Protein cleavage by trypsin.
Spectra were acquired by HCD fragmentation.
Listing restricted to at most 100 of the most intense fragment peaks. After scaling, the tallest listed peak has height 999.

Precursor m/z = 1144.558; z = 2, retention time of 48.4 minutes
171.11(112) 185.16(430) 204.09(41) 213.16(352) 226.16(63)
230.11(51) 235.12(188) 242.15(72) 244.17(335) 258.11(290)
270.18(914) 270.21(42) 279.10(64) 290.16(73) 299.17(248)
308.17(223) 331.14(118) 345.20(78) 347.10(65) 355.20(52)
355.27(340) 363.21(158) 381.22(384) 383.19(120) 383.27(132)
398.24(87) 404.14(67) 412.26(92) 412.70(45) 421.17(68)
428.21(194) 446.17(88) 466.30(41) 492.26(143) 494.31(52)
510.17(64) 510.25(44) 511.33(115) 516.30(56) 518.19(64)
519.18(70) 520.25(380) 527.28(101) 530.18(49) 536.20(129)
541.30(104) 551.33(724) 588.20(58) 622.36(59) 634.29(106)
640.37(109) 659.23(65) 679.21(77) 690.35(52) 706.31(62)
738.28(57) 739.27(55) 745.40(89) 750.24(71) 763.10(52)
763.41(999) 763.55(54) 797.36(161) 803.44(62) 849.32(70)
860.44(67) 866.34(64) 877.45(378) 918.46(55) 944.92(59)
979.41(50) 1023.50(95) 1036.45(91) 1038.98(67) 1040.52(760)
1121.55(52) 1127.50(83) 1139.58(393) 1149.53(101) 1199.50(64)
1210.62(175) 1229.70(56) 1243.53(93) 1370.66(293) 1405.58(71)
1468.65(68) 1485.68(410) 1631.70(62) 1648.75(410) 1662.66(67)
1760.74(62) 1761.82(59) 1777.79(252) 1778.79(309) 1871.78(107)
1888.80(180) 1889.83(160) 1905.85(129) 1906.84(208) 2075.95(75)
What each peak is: 171.11 [int(IG)], 185.16 [a2], 213.16 [b2], 226.16 [y2-H2O], 230.11 [int(QE-CO)], 235.12 [int(HP)], 242.15 [int(IQ)], 244.17 [y2], 258.11 [int(QE)], 270.18 [b3], 279.10 [int(YD)], 299.17 [int(GIQ)], 308.17 [int(GIH)], 331.14 [int(C[Carbamidomethyl]AV)], 347.10 [int(DC[Carbamidomethyl]A)], 355.27 [a4], 363.21 [y3-H2O], 381.22 [y3], 383.19 [int(PDGI)], 383.27 [b4], 412.26 [int(IGIQ)], 421.17 [int(QEY)], 428.21 [int(GIQE)], 446.17 [int(DC[Carbamidomethyl]AV)], 494.31 [y4], 510.17 [int(YDC[Carbamidomethyl]A)], 511.33 [b5], 520.25 [int(PDGIH)], 536.20 [int(QEYD)], 551.33 [y5], 622.36 [b6-H2O], 640.37 [b6], 745.40 [y7-H2O], 763.41 [y7], 803.44 [b7], 877.45 [y8], 918.46 [b8], 944.92 [y16-NH3^2+], 1023.50 [y9-NH3], 1040.52 [y9], 1139.58 [y10], 1149.53 [b10], 1210.62 [y11], 1370.66 [y12], 1468.65 [y13-NH3], 1485.68 [y13], 1648.75 [y14], 1777.79 [y15], 1778.79 [y15 isotope], 1905.85 [y16], 1906.84 [y16 isotope], 2075.95 [y18]
Best match: VIGIQEYDC[Carbamidomethyl]AVYNPDGIHPK, probability 0.99
Mods: carbamidomethylation on C9 | Theoretical neutral mass: 2287.0943 Da | Bond coverage: 16 of 19 | Measured neutral mass: 2287.101 Da | Residues the ladder does not order: V1-I2, P14-D15, P19-K20